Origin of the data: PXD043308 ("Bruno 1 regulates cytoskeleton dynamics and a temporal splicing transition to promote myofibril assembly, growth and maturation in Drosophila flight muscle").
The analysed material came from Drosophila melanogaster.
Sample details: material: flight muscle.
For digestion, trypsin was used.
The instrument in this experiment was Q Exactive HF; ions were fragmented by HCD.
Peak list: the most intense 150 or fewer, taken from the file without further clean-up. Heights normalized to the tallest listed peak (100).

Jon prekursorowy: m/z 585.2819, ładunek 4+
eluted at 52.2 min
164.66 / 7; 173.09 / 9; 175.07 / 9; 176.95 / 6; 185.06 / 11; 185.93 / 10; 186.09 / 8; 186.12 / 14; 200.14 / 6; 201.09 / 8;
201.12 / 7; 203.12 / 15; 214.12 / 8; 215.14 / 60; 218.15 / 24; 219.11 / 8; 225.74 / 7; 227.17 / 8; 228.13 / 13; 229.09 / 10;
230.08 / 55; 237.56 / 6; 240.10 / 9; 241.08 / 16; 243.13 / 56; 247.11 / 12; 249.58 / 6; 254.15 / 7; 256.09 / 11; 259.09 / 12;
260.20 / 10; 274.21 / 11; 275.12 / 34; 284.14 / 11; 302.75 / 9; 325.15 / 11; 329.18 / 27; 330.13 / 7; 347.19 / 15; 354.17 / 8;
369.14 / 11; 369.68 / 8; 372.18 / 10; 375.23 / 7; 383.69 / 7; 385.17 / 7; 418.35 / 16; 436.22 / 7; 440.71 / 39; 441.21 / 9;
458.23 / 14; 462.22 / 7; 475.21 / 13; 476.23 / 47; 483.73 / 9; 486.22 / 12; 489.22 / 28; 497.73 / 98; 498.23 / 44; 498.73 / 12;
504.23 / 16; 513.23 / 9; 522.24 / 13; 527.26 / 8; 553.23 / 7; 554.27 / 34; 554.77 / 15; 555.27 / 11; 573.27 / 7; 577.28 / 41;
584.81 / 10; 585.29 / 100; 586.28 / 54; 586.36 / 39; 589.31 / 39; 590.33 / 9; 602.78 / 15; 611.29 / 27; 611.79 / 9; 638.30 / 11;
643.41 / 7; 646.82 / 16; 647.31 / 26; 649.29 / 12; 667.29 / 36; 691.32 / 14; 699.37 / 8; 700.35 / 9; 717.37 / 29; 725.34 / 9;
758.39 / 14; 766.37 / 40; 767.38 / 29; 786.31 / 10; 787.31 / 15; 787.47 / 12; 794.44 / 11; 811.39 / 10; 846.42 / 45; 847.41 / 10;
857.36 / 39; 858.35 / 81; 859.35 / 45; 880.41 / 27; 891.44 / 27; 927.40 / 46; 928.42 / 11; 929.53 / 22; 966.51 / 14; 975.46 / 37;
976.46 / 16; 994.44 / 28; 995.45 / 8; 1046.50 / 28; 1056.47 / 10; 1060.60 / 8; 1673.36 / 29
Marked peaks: {"218.15": "y(2)", "347.19": "y(3)", "476.23": "y(4)", "589.31": "y(5)", "717.37": "y(6)", "846.42": "y(7)", "975.46": "y(8)", "1046.50": "y(9)", "275.12": "b(2)", "504.23": "b(4)", "667.29": "b(5)", "766.37": "b(6)", "383.69": "b(6) 2+", "880.41": "b(7)", "440.71": "b(7) 2+", "994.44": "b(8)", "497.73": "b(8) 2+", "554.27": "b(9) 2+", "611.29": "b(10) 2+", "646.82": "b(11) 2+", "200.14": "y(2)-H2O", "201.12": "y(2)-NH3", "329.18": "y(3)-H2O", "458.23": "y(4)-H2O", "699.37": "y(6)-H2O", "700.35": "y(6)-NH3", "385.17": "b(3)-H2O", "486.22": "b(4)-H2O", "649.29": "b(5)-H2O", "325.15": "b(5)-H2O 2+", "489.22": "b(8)-NH3 2+", "602.78": "b(10)-NH3 2+", "638.30": "b(11)-NH3 2+", "173.09": "int AE-CO", "186.09": "int NA", "186.12": "int VN-CO", "201.09": "int AE", "214.12": "int VN", "215.14": "int LE-CO", "228.13": "int NL", "229.09": "int NN", "241.08": "int EE-H2O", "243.13": "int LE", "259.09": "int EE", "330.13": "int AEE", "372.18": "int LEE", "441.21": "b(7) 2+ M+1", "498.23": "b(8) 2+ M+1", "498.73": "b(8) 2+ M+2", "554.77": "b(9) 2+ M+1", "555.27": "b(9) 2+ M+2", "611.79": "b(10) 2+ M+1", "995.45": "b(8) M+1"}
Plausible peptides:
- HHQTYVNNLNAAEEQLEEAK (prob. 99%)
Formula: C99H152N30O36 | Error: -0.0 ppm | Intensity explained: 51% | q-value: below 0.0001 | Protein's organism: Drosophila melanogaster | Precursor neutral mass: 2337.098 Da | Stretches of unproven order: Q3-T4, A19-K20